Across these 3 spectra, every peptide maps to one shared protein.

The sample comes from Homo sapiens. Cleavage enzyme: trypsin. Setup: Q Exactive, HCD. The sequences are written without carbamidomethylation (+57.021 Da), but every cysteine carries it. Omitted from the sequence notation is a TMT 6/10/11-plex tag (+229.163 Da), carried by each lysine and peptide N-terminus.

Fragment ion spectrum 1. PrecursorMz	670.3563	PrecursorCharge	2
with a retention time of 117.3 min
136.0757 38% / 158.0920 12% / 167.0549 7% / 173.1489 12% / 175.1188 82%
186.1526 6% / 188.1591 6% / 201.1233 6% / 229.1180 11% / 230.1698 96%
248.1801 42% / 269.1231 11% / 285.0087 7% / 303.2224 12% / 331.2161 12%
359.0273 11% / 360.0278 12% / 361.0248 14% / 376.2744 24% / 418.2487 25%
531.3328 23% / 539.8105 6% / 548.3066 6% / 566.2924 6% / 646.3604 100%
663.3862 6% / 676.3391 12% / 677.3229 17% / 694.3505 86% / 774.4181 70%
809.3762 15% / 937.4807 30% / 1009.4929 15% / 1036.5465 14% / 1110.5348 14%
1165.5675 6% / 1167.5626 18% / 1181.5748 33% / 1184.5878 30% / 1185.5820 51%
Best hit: TSLDQYVER, 99%
Peaks accounted for: 646.36 is b4, 230.17 is whole tag, 694.35 is y5, 175.12 is y1, 774.42 is b5, 136.08 is immonium Y, 937.48 is b6, 418.25 is b2, 531.33 is b3, 677.32 is y5-NH3, 809.38 is y6, 1009.49 is y8, 1036.55 is b7, 158.09 is y1-NH3, 331.22 is b1, 676.34 is y5-H2O, 303.22 is a1, 229.12 is LD internal, 201.12 is SL internal, 566.29 is y4

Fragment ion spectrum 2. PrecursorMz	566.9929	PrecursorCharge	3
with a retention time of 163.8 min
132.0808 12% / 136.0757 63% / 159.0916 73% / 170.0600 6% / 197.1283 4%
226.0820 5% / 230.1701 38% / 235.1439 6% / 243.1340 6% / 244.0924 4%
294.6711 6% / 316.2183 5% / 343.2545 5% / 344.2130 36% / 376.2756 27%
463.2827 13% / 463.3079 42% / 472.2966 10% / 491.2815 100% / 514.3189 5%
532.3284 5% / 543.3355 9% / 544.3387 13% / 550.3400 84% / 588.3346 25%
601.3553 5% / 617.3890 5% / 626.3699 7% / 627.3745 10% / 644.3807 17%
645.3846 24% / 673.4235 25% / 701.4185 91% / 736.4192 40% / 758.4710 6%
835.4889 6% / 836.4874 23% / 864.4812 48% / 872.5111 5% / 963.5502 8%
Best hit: NFPIYVWSSK, 99%
Peaks accounted for: 491.28 is b2, 701.42 is b4, 550.34 is y3, 159.09 is immonium W, 136.08 is immonium Y, 864.48 is b5, 463.31 is y2, 736.42 is y4, 230.17 is whole tag, 344.21 is b1, 376.28 is y1, 673.42 is a4, 588.33 is b3, 836.49 is a5, 463.28 is a2, 963.55 is b6, 835.49 is y5, 532.33 is y3-H2O, 316.22 is a1

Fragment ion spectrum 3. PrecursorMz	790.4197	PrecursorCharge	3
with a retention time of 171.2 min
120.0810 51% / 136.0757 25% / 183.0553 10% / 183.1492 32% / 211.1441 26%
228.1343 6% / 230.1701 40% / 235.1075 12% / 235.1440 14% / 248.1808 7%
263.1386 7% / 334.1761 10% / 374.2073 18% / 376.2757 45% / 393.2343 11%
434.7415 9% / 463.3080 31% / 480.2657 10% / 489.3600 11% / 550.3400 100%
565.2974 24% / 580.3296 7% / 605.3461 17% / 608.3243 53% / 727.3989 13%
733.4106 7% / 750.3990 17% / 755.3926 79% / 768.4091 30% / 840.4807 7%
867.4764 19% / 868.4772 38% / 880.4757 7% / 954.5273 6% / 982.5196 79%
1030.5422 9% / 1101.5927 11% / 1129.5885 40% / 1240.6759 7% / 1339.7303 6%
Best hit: YSQFINFPIYVW(diox)SSK, 90%
Peaks accounted for: 550.34 is y3, 982.52 is b6, 755.39 is b4, 608.32 is b3, 120.08 is immonium F, 376.28 is y1, 1129.59 is b7, 230.17 is whole tag, 868.48 is b5, 183.15 is PI-CO internal, 463.31 is y2, 768.41 is y4, 211.14 is PI internal, 136.08 is immonium Y, 867.48 is y5, 374.21 is PIY internal, 750.40 is y4-H2O, 235.14 is YV-CO internal, 727.40 is a4, 393.23 is b1, 1101.59 is a7, 480.27 is b2, 1030.54 is y6, 580.33 is a3, 840.48 is a5, 263.14 is YV internal, 1240.68 is y8, 954.53 is a6, 1339.73 is b9, 228.13 is IN internal

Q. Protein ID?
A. Endoplasmin (HSP90B1, P14625).

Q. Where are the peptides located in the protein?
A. YSQFINFPIYVWSSK (271-285), NFPIYVWSSK (276-285), TSLDQYVER (522-530).

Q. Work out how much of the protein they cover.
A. 24 of 803 residues (3%).